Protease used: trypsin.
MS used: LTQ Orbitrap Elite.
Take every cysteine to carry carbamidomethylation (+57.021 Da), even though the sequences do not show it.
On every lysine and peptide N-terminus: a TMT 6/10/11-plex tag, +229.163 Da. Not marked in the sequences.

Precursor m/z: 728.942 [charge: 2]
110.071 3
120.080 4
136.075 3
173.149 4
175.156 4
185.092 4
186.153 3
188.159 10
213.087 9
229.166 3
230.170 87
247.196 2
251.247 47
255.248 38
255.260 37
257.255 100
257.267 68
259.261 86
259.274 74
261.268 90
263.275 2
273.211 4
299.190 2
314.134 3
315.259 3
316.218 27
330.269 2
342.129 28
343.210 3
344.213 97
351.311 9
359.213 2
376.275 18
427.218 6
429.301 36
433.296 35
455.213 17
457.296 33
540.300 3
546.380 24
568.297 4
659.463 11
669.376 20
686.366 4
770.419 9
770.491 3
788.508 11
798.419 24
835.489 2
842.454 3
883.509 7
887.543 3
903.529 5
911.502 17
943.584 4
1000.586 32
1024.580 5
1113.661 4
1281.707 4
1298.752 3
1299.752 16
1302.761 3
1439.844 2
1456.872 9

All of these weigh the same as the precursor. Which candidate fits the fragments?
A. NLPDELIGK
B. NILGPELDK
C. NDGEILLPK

Answer: A
Count the b and y ions that match: 14 for A, 5 for B and 3 for C.

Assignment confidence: 99%
Interpreted peaks: 376.275 = y1; 433.296 = y2; 546.380 = y3; 659.463 = y4; 788.508 = y5; 903.529 = y6; 1000.586 = y7; 1113.661 = y8; 344.213 = b1; 457.296 = b2; 669.376 = b4; 798.419 = b5; 911.502 = b6; 1024.580 = b7; 770.491 = y5-H2O; 316.218 = a1; 429.301 = a2; 770.419 = a5; 883.509 = a6; 1456.872 = parent; 342.129 = PDE internal; 455.213 = LPDE internal; 568.297 = PDELI internal; 230.170 = cleaved tag